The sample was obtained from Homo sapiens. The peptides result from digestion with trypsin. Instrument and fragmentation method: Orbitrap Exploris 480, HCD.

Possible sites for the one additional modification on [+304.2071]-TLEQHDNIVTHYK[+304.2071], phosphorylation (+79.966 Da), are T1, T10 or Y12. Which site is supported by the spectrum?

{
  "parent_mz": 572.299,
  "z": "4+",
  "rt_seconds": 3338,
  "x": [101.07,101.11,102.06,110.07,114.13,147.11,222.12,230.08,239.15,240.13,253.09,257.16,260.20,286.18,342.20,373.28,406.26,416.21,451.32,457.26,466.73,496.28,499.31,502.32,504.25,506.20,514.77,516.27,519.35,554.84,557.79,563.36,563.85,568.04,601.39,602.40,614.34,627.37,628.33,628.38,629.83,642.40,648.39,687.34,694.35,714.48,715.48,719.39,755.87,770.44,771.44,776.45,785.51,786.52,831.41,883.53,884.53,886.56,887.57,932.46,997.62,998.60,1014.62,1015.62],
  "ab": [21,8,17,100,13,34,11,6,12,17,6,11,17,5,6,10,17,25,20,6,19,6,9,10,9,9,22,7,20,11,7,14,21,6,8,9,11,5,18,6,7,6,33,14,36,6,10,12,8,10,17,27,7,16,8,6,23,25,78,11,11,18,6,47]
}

A fit to y3 2+ at 416.21, y2 at 694.35 and y3 at 831.41 is obtained with Y12 and not with T10. Localization to Y12 is in line with b3 at 648.39, y2 at 694.35 and b4 at 776.45; localization to T1 is not. The site is Y12, that is, [+304.2071]-TLEQHDNIVTHY[+79.9663]K[+304.2071].

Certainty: secure
Peak labels:
  101.07 immonium Q
  102.06 immonium E
  110.07 immonium H
  230.08 int(DN)
  253.09 int(HD)
  406.26 b1
  416.21 y3 2+
  451.32 y1
  457.26 b5 2+
  466.73 y4 2+
  504.25 y9 3+
  514.77 b6 2+
  516.27 y5 2+
  519.35 b2
  568.04 precursor-NH3 4+
  628.33 b8 2+
  629.83 y7 2+
  648.39 b3
  687.34 y8 2+
  694.35 y2
  719.39 b10-H2O 2+
  755.87 y9 2+
  776.45 b4
  831.41 y3
  932.46 y4